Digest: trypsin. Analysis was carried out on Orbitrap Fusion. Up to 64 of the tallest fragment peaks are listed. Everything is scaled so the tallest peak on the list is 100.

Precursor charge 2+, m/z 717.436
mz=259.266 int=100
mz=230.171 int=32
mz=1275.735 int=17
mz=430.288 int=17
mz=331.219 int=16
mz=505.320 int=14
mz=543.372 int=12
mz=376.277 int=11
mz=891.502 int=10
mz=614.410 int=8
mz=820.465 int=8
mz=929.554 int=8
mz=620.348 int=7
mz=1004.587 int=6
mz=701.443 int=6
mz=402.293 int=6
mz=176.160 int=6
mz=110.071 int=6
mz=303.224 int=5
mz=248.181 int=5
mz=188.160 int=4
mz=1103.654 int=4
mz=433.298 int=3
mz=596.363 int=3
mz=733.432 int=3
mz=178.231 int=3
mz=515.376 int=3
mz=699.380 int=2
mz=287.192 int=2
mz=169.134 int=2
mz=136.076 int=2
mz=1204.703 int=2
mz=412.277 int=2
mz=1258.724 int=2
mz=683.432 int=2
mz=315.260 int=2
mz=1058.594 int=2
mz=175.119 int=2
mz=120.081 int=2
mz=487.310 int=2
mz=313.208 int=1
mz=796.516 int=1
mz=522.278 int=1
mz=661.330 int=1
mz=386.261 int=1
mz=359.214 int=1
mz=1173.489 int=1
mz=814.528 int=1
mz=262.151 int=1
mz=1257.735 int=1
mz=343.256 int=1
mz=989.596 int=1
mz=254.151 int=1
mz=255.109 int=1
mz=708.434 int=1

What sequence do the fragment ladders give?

The precursor has m/z 717.436 and charge 2+, which gives a neutral mass of 1432.857 Da.

Stepping through the y ions from the C-terminus, beginning from water plus a proton (19.018):
y1 376.277: +357.259 = K(+229.16)
y2 505.320: +129.043 = E
y3 620.348: +115.028 = D
y4 733.432: +113.084 = L/I
y5 820.465: +87.033 = S
y6 891.502: +71.037 = A
y7 1004.587: +113.085 = L/I
y8 1103.654: +99.067 = V
Last y ion to whole peptide (MH+): 330.21 = T with the terminal +229.16

Here is the b series, read from the N-terminus and starting from a proton (1.007):
b1 331.219: +330.212 = T with the terminal +229.16
b2 430.288: +99.069 = V
b3 543.372: +113.084 = L/I
b4 614.410: +71.038 = A
b5 701.443: +87.033 = S
b6 814.528: +113.085 = L/I
b7 929.554: +115.026 = D
b8 1058.594: +129.040 = E
Last b -> MH+ - H2O (whole peptide): 357.26 = K(+229.16)

We match the spectrum to [TMT6plex]-TVIASLDEK[TMT6plex], calculated mass 1432.854 Da. The mass differences alone cannot distinguish L from I.

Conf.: firm, 99%
Ions assigned: y1 (376.277), y2 (505.320), y3 (620.348), y4 (733.432), y5 (820.465), y6 (891.502), y7 (1004.587), y8 (1103.654), b1 (331.219), b2 (430.288), b3 (543.372), b4 (614.410), b5 (701.443), b6 (814.528), b7 (929.554), b8 (1058.594), y2-H2O (487.310), b2-H2O (412.277), b5-H2O (683.432), b6-H2O (796.516), a1 (303.224), a2 (402.293), a3 (515.376), parent-H2O++ (708.434), whole tag (230.171)